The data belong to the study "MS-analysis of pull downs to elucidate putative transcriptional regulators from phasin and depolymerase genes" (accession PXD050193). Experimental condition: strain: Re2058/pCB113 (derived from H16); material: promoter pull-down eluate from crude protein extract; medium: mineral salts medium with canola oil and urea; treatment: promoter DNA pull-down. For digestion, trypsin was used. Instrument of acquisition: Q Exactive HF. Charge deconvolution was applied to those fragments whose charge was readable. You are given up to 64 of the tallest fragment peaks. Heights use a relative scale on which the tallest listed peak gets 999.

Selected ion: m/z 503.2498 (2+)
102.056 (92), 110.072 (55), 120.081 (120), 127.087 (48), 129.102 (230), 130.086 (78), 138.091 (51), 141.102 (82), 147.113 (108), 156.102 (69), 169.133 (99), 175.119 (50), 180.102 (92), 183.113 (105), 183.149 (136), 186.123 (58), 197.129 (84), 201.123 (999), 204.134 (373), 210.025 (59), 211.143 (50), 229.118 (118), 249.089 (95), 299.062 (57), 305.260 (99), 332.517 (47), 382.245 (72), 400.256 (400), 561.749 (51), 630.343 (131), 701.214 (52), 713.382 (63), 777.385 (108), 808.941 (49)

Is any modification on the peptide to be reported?
Yes. To be listed: oxidation on M3.

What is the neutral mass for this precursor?
1004.485 Da. Working: subtract the proton mass 1.00728 from the m/z, then multiply by 2.

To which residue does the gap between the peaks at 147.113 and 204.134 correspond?
Spacing 57.021 -> glycine (G), residue mass 57.021.

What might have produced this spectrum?
DLM[+15.9949]TEPVGK, 99%

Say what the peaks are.
102.056 E immonium
129.102 y1-H2O
130.086 y1-NH3
147.113 y1
169.133 int. PV-CO
186.123 y2-H2O
197.129 int. PV
201.123 a2
204.134 y2
229.118 b2
249.089 int. M[+15.9949]T
382.245 y4-H2O
400.256 y4
630.343 y6
713.382 y7-CH4SO
777.385 y7

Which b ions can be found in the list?
b2.

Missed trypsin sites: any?
None present.